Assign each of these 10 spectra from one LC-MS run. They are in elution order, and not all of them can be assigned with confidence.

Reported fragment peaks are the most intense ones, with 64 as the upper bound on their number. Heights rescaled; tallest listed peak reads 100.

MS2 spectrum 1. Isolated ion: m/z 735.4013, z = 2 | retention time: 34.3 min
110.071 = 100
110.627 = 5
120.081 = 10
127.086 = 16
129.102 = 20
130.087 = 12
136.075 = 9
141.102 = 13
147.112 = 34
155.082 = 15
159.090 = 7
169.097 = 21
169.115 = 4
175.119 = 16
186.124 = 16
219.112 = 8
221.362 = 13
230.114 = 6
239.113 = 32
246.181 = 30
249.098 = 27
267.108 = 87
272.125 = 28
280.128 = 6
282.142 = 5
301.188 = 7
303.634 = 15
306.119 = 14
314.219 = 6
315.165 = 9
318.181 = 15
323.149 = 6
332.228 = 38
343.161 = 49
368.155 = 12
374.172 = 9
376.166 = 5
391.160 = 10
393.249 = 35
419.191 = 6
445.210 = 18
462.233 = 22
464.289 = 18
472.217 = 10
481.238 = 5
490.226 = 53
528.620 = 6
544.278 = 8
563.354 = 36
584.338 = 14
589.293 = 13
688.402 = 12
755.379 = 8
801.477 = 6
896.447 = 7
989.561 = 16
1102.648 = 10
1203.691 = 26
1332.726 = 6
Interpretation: HETLTSLNLEK[+57.0215]K (75%) or another sequence or form (25%)
Annotated peaks:
110.071 = 100 imm H
110.627 = 5 n/a
120.081 = 10 n/a
127.086 = 16 n/a
129.102 = 20 y1-H2O
130.087 = 12 y1-NH3
136.075 = 9 n/a
141.102 = 13 n/a
147.112 = 34 y1
155.082 = 15 n/a
159.090 = 7 n/a
169.097 = 21 n/a
169.115 = 4 n/a
175.119 = 16 n/a
186.124 = 16 n/a
219.112 = 8 n/a
221.362 = 13 n/a
230.114 = 6 n/a
239.113 = 32 a2
246.181 = 30 n/a
249.098 = 27 b2-H2O
267.108 = 87 b2
272.125 = 28 n/a
280.128 = 6 n/a
282.142 = 5 n/a
301.188 = 7 n/a
303.634 = 15 n/a
306.119 = 14 n/a
314.219 = 6 y2-H2O
315.165 = 9 internal EK[+57.0215]
318.181 = 15 n/a
323.149 = 6 n/a
332.228 = 38 y2
343.161 = 49 n/a
368.155 = 12 b3
374.172 = 9 n/a
376.166 = 5 n/a
391.160 = 10 n/a
393.249 = 35 n/a
419.191 = 6 n/a
445.210 = 18 n/a
462.233 = 22 n/a
464.289 = 18 n/a
472.217 = 10 n/a
481.238 = 5 b4
490.226 = 53 n/a
528.620 = 6 n/a
544.278 = 8 n/a
563.354 = 36 n/a
584.338 = 14 n/a
589.293 = 13 n/a
688.402 = 12 y5
755.379 = 8 n/a
801.477 = 6 y6
896.447 = 7 b8
989.561 = 16 y8
1102.648 = 10 y9
1203.691 = 26 y10
1332.726 = 6 y11

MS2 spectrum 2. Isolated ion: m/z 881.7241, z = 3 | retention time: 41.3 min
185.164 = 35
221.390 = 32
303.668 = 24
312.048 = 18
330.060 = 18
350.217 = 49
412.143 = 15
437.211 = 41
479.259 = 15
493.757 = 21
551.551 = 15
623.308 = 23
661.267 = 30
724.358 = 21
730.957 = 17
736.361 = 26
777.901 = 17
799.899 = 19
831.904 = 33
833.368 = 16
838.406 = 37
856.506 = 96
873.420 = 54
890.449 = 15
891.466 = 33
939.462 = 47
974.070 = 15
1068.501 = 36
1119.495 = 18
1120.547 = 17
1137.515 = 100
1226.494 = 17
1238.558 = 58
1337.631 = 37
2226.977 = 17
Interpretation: VDSAM[+15.9949]ETSMMSVQENIHMLSEEK as its M+1 isotope (20%) or VDSAMETSMM[+15.9949]SVQENIHMLSEEK as its M+1 isotope (20%) or VDSAMETSM[+15.9949]MSVQENIHMLSEEK as its M+1 isotope (15%) or another sequence or form (45%)
The doubt is over which residue is modified.
Annotated peaks, taking the likeliest candidate:
185.164 = 35 n/a
221.390 = 32 n/a
303.668 = 24 n/a
312.048 = 18 n/a
330.060 = 18 n/a
350.217 = 49 n/a
412.143 = 15 n/a
437.211 = 41 y7 2+
479.259 = 15 n/a
493.757 = 21 y8 2+
551.551 = 15 n/a
623.308 = 23 n/a
661.267 = 30 n/a
724.358 = 21 n/a
730.957 = 17 n/a
736.361 = 26 y6
777.901 = 17 n/a
799.899 = 19 n/a
831.904 = 33 n/a
833.368 = 16 n/a
838.406 = 37 n/a
856.506 = 96 n/a
873.420 = 54 y7
890.449 = 15 n/a
891.466 = 33 n/a
939.462 = 47 n/a
974.070 = 15 n/a
1068.501 = 36 n/a
1119.495 = 18 b20 2+
1120.547 = 17 n/a
1137.515 = 100 n/a
1226.494 = 17 n/a
1238.558 = 58 n/a
1337.631 = 37 n/a
2226.977 = 17 n/a

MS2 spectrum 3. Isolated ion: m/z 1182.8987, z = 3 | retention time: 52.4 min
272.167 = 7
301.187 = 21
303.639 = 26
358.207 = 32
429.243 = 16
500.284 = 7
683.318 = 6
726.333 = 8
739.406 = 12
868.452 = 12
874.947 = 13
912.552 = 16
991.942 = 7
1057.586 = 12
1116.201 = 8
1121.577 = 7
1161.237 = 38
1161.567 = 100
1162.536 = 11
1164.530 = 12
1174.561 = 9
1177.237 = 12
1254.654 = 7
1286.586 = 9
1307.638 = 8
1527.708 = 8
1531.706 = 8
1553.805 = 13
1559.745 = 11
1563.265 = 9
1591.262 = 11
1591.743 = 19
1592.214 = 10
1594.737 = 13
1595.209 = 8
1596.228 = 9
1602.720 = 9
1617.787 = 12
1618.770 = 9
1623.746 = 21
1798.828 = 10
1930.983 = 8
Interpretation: AEAAAAAM[+15.9949]ATPARPGEAEDAAERPLQDEPAAAAGPGK as its M+1 isotope (30%) or another sequence or form (70%)
Annotated peaks:
272.167 = 7 n/a
301.187 = 21 y3
303.639 = 26 n/a
358.207 = 32 y4
429.243 = 16 y5
500.284 = 7 y6
683.318 = 6 n/a
726.333 = 8 n/a
739.406 = 12 y9
868.452 = 12 y10
874.947 = 13 y18 2+
912.552 = 16 n/a
991.942 = 7 n/a
1057.586 = 12 n/a
1116.201 = 8 n/a
1121.577 = 7 n/a
1161.237 = 38 prec-CH4SO 3+
1161.567 = 100 prec-CH4SO 3+ iso1
1162.536 = 11 n/a
1164.530 = 12 n/a
1174.561 = 9 n/a
1177.237 = 12 n/a
1254.654 = 7 n/a
1286.586 = 9 n/a
1307.638 = 8 n/a
1527.708 = 8 n/a
1531.706 = 8 n/a
1553.805 = 13 n/a
1559.745 = 11 n/a
1563.265 = 9 n/a
1591.262 = 11 n/a
1591.743 = 19 n/a
1592.214 = 10 n/a
1594.737 = 13 b33 2+
1595.209 = 8 n/a
1596.228 = 9 n/a
1602.720 = 9 n/a
1617.787 = 12 n/a
1618.770 = 9 b18-CH4SO
1623.746 = 21 n/a
1798.828 = 10 n/a
1930.983 = 8 n/a

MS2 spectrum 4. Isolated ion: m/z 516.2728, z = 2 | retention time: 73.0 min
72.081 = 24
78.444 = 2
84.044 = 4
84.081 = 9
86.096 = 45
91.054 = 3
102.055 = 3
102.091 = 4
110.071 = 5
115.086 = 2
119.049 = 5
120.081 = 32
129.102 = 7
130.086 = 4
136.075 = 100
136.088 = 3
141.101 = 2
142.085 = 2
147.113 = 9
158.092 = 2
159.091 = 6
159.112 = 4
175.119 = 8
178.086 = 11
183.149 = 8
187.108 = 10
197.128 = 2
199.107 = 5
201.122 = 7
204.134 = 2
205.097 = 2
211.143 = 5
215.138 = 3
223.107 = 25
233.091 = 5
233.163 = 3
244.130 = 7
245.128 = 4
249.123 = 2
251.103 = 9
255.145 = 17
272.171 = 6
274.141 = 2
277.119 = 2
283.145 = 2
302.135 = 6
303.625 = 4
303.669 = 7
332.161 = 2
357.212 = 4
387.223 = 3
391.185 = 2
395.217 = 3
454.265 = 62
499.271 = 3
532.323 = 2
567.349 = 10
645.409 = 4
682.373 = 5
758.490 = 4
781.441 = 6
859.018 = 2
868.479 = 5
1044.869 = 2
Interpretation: YSVDIPLD[-18.0106]K (90%)
Intensity explained: 66%; Protein: Large ribosomal subunit protein eL27 (RPL27, P61353); Order taken from the database: none
Annotated peaks:
72.081 = 24 imm V
78.444 = 2 n/a
84.044 = 4 n/a
84.081 = 9 imm K-NH3
86.096 = 45 imm L/I
91.054 = 3 n/a
102.055 = 3 n/a
102.091 = 4 n/a
110.071 = 5 n/a
115.086 = 2 n/a
119.049 = 5 n/a
120.081 = 32 n/a
129.102 = 7 y1-H2O
130.086 = 4 y1-NH3
136.075 = 100 imm Y
136.088 = 3 n/a
141.101 = 2 n/a
142.085 = 2 n/a
147.113 = 9 y1
158.092 = 2 n/a
159.091 = 6 n/a
159.112 = 4 internal SV-CO
175.119 = 8 n/a
178.086 = 11 n/a
183.149 = 8 internal IP-CO
187.108 = 10 internal SV
197.128 = 2 n/a
199.107 = 5 n/a
201.122 = 7 n/a
204.134 = 2 n/a
205.097 = 2 n/a
211.143 = 5 internal IP
215.138 = 3 n/a
223.107 = 25 a2
233.091 = 5 b2-H2O
233.163 = 3 n/a
244.130 = 7 y2
245.128 = 4 n/a
249.123 = 2 n/a
251.103 = 9 b2
255.145 = 17 n/a
272.171 = 6 n/a
274.141 = 2 n/a
277.119 = 2 n/a
283.145 = 2 n/a
302.135 = 6 internal SVD
303.625 = 4 n/a
303.669 = 7 n/a
332.161 = 2 b3-H2O
357.212 = 4 y3
387.223 = 3 n/a
391.185 = 2 n/a
395.217 = 3 n/a
454.265 = 62 y4
499.271 = 3 n/a
532.323 = 2 n/a
567.349 = 10 y5
645.409 = 4 n/a
682.373 = 5 y6
758.490 = 4 n/a
781.441 = 6 y7
859.018 = 2 n/a
868.479 = 5 y8
1044.869 = 2 n/a

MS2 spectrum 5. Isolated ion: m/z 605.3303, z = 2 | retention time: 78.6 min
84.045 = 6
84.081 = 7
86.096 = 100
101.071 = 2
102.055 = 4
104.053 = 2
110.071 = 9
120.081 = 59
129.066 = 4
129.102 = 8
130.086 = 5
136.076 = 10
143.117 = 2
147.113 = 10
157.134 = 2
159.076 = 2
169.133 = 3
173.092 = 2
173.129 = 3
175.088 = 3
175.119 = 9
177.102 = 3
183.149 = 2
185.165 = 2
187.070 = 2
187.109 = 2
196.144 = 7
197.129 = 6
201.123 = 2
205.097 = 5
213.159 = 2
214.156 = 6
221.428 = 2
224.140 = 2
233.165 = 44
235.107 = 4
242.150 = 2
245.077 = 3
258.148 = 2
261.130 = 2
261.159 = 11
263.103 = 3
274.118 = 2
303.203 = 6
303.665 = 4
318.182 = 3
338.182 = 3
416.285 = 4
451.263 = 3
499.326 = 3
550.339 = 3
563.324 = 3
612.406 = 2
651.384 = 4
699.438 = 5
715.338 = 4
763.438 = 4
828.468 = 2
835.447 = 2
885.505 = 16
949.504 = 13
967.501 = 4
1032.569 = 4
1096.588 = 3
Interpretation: IFGESIM[+15.9949]IGVK (99%)
Intensity explained: 73%; Protein: Nucleoporin NUP35 (NUP35, Q8NFH5); Order taken from the database: S5-I6, G9-V10
Annotated peaks:
84.045 = 6 imm E-H2O
84.081 = 7 imm K-NH3
86.096 = 100 imm L/I
101.071 = 2 n/a
102.055 = 4 imm E
104.053 = 2 imm M
110.071 = 9 n/a
120.081 = 59 imm F
129.066 = 4 n/a
129.102 = 8 y1-H2O
130.086 = 5 y1-NH3
136.076 = 10 n/a
143.117 = 2 n/a
147.113 = 10 y1
157.134 = 2 n/a
159.076 = 2 internal GE-CO
169.133 = 3 n/a
173.092 = 2 n/a
173.129 = 3 internal SI-CO
175.088 = 3 n/a
175.119 = 9 n/a
177.102 = 3 internal FG-CO
183.149 = 2 n/a
185.165 = 2 n/a
187.070 = 2 internal GE
187.109 = 2 n/a
196.144 = 7 n/a
197.129 = 6 n/a
201.123 = 2 internal SI
205.097 = 5 internal FG
213.159 = 2 n/a
214.156 = 6 n/a
221.428 = 2 n/a
224.140 = 2 n/a
233.165 = 44 a2
235.107 = 4 n/a
242.150 = 2 n/a
245.077 = 3 n/a
258.148 = 2 n/a
261.130 = 2 n/a
261.159 = 11 b2
263.103 = 3 n/a
274.118 = 2 n/a
303.203 = 6 y3
303.665 = 4 n/a
318.182 = 3 b3
338.182 = 3 n/a
416.285 = 4 y4
451.263 = 3 n/a
499.326 = 3 y5-CH4SO
550.339 = 3 n/a
563.324 = 3 y5
612.406 = 2 y6-CH4SO
651.384 = 4 n/a
699.438 = 5 y7-CH4SO
715.338 = 4 n/a
763.438 = 4 y7
828.468 = 2 n/a
835.447 = 2 n/a
885.505 = 16 y9-CH4SO
949.504 = 13 y9
967.501 = 4 n/a
1032.569 = 4 y10-CH4SO
1096.588 = 3 y10

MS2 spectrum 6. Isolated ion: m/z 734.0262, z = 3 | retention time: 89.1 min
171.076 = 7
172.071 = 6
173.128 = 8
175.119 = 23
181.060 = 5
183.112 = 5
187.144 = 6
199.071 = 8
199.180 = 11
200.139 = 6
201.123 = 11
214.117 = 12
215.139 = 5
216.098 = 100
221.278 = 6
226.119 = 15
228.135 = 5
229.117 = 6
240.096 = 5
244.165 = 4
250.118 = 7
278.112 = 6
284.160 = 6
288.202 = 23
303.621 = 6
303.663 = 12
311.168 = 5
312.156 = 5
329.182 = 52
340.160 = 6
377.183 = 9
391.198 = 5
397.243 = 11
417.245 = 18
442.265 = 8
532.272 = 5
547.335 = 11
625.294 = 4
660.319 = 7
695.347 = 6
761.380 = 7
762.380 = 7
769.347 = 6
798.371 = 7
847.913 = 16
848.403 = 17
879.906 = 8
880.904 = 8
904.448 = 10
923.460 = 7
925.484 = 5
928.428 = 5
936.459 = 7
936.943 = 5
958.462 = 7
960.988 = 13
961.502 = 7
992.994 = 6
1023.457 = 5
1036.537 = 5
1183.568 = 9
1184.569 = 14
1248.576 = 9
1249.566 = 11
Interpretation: unassigned

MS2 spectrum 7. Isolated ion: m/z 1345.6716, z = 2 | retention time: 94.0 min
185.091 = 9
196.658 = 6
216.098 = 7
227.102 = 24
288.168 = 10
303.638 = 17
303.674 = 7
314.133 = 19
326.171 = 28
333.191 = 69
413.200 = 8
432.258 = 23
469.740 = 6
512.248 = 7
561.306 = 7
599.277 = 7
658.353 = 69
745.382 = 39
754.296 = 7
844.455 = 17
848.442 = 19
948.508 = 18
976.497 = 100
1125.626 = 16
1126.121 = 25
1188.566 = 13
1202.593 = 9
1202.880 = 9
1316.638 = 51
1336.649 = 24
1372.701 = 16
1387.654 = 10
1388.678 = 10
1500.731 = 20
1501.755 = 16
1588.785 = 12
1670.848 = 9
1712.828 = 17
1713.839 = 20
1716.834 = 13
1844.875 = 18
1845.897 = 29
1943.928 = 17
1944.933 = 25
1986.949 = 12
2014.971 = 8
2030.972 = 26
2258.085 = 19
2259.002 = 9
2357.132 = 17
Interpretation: RLASYWAQPQDALSQEVSPEVWK as its M+2 isotope (99%)
Intensity explained: 68%; Protein: Acylglycerol kinase, mitochondrial (AGK, Q53H12); Order taken from the database: R1-A7, P9-D11, S14-E16, W22-K23
Annotated peaks:
185.091 = 9 internal SP
196.658 = 6 n/a
216.098 = 7 internal SQ
227.102 = 24 internal PE
288.168 = 10 n/a
303.638 = 17 n/a
303.674 = 7 n/a
314.133 = 19 internal SPE
326.171 = 28 internal PEV
333.191 = 69 y2
413.200 = 8 internal EVSP
432.258 = 23 y3
469.740 = 6 n/a
512.248 = 7 internal PEVW
561.306 = 7 y4
599.277 = 7 n/a
658.353 = 69 y5
745.382 = 39 y6
754.296 = 7 n/a
844.455 = 17 y7
848.442 = 19 b7
948.508 = 18 n/a
976.497 = 100 b8
1125.626 = 16 n/a
1126.121 = 25 n/a
1188.566 = 13 y10
1202.593 = 9 n/a
1202.880 = 9 n/a
1316.638 = 51 b11
1336.649 = 24 n/a
1372.701 = 16 y12
1387.654 = 10 b12
1388.678 = 10 n/a
1500.731 = 20 b13
1501.755 = 16 n/a
1588.785 = 12 n/a
1670.848 = 9 n/a
1712.828 = 17 y15
1713.839 = 20 y15 iso1
1716.834 = 13 n/a
1844.875 = 18 b16
1845.897 = 29 n/a
1943.928 = 17 b17
1944.933 = 25 b17 iso1
1986.949 = 12 n/a
2014.971 = 8 n/a
2030.972 = 26 b18
2258.085 = 19 n/a
2259.002 = 9 n/a
2357.132 = 17 n/a

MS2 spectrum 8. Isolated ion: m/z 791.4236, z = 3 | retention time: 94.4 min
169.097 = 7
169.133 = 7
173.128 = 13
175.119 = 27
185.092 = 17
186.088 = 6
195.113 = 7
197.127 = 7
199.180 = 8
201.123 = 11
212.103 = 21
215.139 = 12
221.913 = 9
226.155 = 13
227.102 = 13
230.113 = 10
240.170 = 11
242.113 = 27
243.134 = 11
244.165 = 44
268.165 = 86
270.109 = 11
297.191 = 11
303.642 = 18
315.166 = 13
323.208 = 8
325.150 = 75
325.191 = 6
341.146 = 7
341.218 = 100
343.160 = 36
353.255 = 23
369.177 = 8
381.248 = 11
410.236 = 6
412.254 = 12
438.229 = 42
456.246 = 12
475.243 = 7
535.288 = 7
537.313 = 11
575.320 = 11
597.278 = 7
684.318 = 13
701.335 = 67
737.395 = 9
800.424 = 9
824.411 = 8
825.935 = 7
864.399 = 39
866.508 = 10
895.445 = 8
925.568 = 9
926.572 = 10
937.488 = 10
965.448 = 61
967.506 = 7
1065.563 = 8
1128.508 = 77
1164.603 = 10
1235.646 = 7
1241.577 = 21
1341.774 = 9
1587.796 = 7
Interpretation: PGLIGNANMVGLANLHAM[+15.9949]GIAPPK (90%)
Intensity explained: 30%; Protein: U4/U6 small nuclear ribonucleoprotein Prp3 (PRPF3, O43395); Order taken from the database: P1-L3, G5-N8, M9-V10, G11-L12, N14-L15, A17-I20, P23-K24
Annotated peaks:
169.097 = 7 n/a
169.133 = 7 n/a
173.128 = 13 n/a
175.119 = 27 n/a
185.092 = 17 n/a
186.088 = 6 n/a
195.113 = 7 n/a
197.127 = 7 n/a
199.180 = 8 n/a
201.123 = 11 n/a
212.103 = 21 n/a
215.139 = 12 n/a
221.913 = 9 n/a
226.155 = 13 y2-H2O
227.102 = 13 n/a
230.113 = 10 n/a
240.170 = 11 a3
242.113 = 27 n/a
243.134 = 11 n/a
244.165 = 44 y2
268.165 = 86 b3
270.109 = 11 n/a
297.191 = 11 n/a
303.642 = 18 n/a
315.166 = 13 n/a
323.208 = 8 y3-H2O
325.150 = 75 n/a
325.191 = 6 n/a
341.146 = 7 n/a
341.218 = 100 y3
343.160 = 36 n/a
353.255 = 23 a4
369.177 = 8 n/a
381.248 = 11 b4
410.236 = 6 n/a
412.254 = 12 y4
438.229 = 42 n/a
456.246 = 12 n/a
475.243 = 7 n/a
535.288 = 7 b6-NH3
537.313 = 11 n/a
575.320 = 11 n/a
597.278 = 7 n/a
684.318 = 13 n/a
701.335 = 67 n/a
737.395 = 9 b8
800.424 = 9 y8
824.411 = 8 n/a
825.935 = 7 n/a
864.399 = 39 n/a
866.508 = 10 n/a
895.445 = 8 n/a
925.568 = 9 n/a
926.572 = 10 n/a
937.488 = 10 y9
965.448 = 61 n/a
967.506 = 7 b10
1065.563 = 8 n/a
1128.508 = 77 n/a
1164.603 = 10 y11
1235.646 = 7 y12
1241.577 = 21 n/a
1341.774 = 9 n/a
1587.796 = 7 n/a

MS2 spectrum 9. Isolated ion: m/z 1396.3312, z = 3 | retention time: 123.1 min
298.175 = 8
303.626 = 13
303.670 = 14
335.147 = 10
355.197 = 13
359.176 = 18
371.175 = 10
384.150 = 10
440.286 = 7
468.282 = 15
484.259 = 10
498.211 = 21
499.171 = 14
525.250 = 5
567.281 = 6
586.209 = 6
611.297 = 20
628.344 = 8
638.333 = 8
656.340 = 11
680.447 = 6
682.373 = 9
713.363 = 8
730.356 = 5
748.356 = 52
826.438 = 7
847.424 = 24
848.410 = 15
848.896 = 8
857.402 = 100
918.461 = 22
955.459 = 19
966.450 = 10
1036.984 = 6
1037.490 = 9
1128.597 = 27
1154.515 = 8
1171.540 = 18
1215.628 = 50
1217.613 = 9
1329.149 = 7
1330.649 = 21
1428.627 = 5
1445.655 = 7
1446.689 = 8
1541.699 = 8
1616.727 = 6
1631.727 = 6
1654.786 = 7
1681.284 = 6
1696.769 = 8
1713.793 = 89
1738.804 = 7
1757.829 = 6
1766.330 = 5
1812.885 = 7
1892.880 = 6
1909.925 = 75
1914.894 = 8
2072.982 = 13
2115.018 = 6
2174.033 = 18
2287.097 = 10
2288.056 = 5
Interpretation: MNIPTVGIVDTN[+0.9840]C[+57.0215]NPC[+57.0215]LITYPVPGNDDSPLAVHLYC[+57.0215]R (55%) or MNIPTVGIVDTNC[+57.0215]N[+0.9840]PC[+57.0215]LITYPVPGNDDSPLAVHLYC[+57.0215]R (40%)
The doubt is over which residue is modified.
Protein: Small ribosomal subunit protein uS2m (MRPS2, Q9Y399)
Annotated peaks, taking the likeliest candidate:
298.175 = 8 internal PTV
303.626 = 13 n/a
303.670 = 14 n/a
335.147 = 10 y2
355.197 = 13 internal PTVG
359.176 = 18 b3
371.175 = 10 internal PC[+57.0215]L
384.150 = 10 internal PGND
440.286 = 7 n/a
468.282 = 15 internal PTVGI
484.259 = 10 internal PC[+57.0215]LI
498.211 = 21 y3
499.171 = 14 n/a
525.250 = 5 n/a
567.281 = 6 n/a
586.209 = 6 internal PGNDDS
611.297 = 20 y4
628.344 = 8 a6
638.333 = 8 b6-H2O
656.340 = 11 b6
680.447 = 6 n/a
682.373 = 9 n/a
713.363 = 8 b7
730.356 = 5 n/a
748.356 = 52 y5
826.438 = 7 b8
847.424 = 24 y6
848.410 = 15 y15-H2O 2+
848.896 = 8 y15-NH3 2+
857.402 = 100 y15 2+
918.461 = 22 y7
955.459 = 19 y17 2+
966.450 = 10 n/a
1036.984 = 6 y18 2+
1037.490 = 9 y18 2+ iso1
1128.597 = 27 y9
1154.515 = 8 n/a
1171.540 = 18 n/a
1215.628 = 50 y10
1217.613 = 9 n/a
1329.149 = 7 y23 2+
1330.649 = 21 y11
1428.627 = 5 n/a
1445.655 = 7 n/a
1446.689 = 8 n/a
1541.699 = 8 y13-H2O
1616.727 = 6 y14
1631.727 = 6 y28 2+
1654.786 = 7 n/a
1681.284 = 6 y29 2+
1696.769 = 8 y15-NH3
1713.793 = 89 y15
1738.804 = 7 n/a
1757.829 = 6 y31-NH3 2+
1766.330 = 5 y31 2+
1812.885 = 7 y16
1892.880 = 6 y17-NH3
1909.925 = 75 y17
1914.894 = 8 y34 2+
2072.982 = 13 y18
2115.018 = 6 b19
2174.033 = 18 y19
2287.097 = 10 y20
2288.056 = 5 n/a

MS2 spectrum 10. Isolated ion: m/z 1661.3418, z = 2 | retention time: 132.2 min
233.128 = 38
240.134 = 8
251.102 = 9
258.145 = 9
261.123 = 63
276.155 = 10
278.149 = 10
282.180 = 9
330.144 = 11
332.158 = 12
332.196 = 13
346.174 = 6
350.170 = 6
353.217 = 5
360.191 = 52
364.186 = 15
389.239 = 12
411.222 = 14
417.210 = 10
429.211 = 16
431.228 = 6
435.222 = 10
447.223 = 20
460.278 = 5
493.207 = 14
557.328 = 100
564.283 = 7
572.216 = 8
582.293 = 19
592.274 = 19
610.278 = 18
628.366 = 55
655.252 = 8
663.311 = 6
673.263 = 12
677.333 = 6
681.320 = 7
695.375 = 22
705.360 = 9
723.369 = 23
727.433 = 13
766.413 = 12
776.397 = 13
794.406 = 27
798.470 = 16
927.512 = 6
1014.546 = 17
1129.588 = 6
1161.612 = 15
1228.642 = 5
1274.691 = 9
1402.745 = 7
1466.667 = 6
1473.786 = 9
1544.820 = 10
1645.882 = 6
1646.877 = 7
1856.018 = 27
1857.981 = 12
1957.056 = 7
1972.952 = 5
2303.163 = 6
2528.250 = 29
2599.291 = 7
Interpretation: PYVSYLAPESEETPLTAAQLFSEAVAPAIEK (98%)
Intensity explained: 84%; Protein: Large ribosomal subunit protein mL41 (MRPL41, Q8IXM3); Order taken from the database: P1-Y2, Y5-L6, P8-E12, P14-L15, E30-K31
Annotated peaks:
233.128 = 38 a2
240.134 = 8 internal APA
251.102 = 9 internal SY
258.145 = 9 y2-H2O
261.123 = 63 b2
276.155 = 10 y2
278.149 = 10 n/a
282.180 = 9 internal LAP
330.144 = 11 n/a
332.158 = 12 internal YVS-H2O
332.196 = 13 a3
346.174 = 6 internal SYL-H2O
350.170 = 6 internal YVS
353.217 = 5 internal APAI
360.191 = 52 b3
364.186 = 15 internal SYL
389.239 = 12 y3
411.222 = 14 internal LAPE
417.210 = 10 n/a
429.211 = 16 b4-H2O
431.228 = 6 n/a
435.222 = 10 internal SYLA
447.223 = 20 b4
460.278 = 5 y4
493.207 = 14 n/a
557.328 = 100 y5
564.283 = 7 n/a
572.216 = 8 internal PESEE
582.293 = 19 n/a
592.274 = 19 b5-H2O
610.278 = 18 n/a
628.366 = 55 y6
655.252 = 8 n/a
663.311 = 6 n/a
673.263 = 12 internal PESEET
677.333 = 6 n/a
681.320 = 7 n/a
695.375 = 22 a6
705.360 = 9 b6-H2O
723.369 = 23 b6
727.433 = 13 y7
766.413 = 12 a7
776.397 = 13 b7-H2O
794.406 = 27 b7
798.470 = 16 y8
927.512 = 6 y9
1014.546 = 17 y10
1129.588 = 6 n/a
1161.612 = 15 y11
1228.642 = 5 n/a
1274.691 = 9 y12
1402.745 = 7 y13
1466.667 = 6 b13
1473.786 = 9 y14
1544.820 = 10 y15
1645.882 = 6 y16
1646.877 = 7 y16 iso1
1856.018 = 27 y18
1857.981 = 12 n/a
1957.056 = 7 y19
1972.952 = 5 n/a
2303.163 = 6 n/a
2528.250 = 29 y24
2599.291 = 7 y25

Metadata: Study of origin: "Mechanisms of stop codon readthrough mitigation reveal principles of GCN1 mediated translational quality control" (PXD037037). The study's record names Caenorhabditis elegans and Homo sapiens. Cleavage enzyme: trypsin. Spectra were acquired by HCD fragmentation; the instrument was Q Exactive HF.